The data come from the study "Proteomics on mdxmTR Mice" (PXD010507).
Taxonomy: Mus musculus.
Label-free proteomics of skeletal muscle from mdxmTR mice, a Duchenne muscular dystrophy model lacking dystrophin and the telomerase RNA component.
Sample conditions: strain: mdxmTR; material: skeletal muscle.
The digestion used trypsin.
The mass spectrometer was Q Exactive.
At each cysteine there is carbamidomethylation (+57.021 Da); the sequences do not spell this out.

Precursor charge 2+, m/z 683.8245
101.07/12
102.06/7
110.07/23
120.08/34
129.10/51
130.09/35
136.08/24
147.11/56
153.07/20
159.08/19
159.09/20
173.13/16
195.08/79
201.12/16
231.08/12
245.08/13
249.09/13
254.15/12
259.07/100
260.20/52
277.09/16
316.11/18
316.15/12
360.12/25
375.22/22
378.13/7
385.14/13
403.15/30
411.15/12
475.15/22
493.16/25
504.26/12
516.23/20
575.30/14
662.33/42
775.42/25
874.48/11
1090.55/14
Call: [Acetyl]-SM[Oxidation]TDVLSAEDIK (near certain)
Modified residues: acetylation on the N-terminus and oxidation on M2 | Theoretical neutral mass: 1365.6334 Da | Intensity explained: 71% | Protein match: Parvalbumin alpha (Pvalb, P32848) | Protein positions: 2-13 | Observed mass: 1365.634 Da | Order taken from the database: S1-M2
Matched peaks: 102.06 is a1 | 129.10 is y1-H2O | 130.09 is y1-NH3 | 147.11 is y1 | 159.08 is int(SA) | 173.13 is int(LS-CO) | 201.12 is int(LS) | 245.08 is int(ED) | 249.09 is a2 | 259.07 is b2-H2O | 260.20 is y2 | 277.09 is b2 | 316.11 is int(AED) | 316.15 is int(TDV) | 360.12 is b3-H2O | 375.22 is y3 | 378.13 is b3 | 403.15 is int(SAED) | 475.15 is b4-H2O | 493.16 is b4 | 504.26 is y4 | 575.30 is y5 | 662.33 is y6 | 775.42 is y7 | 874.48 is y8 | 1090.55 is y10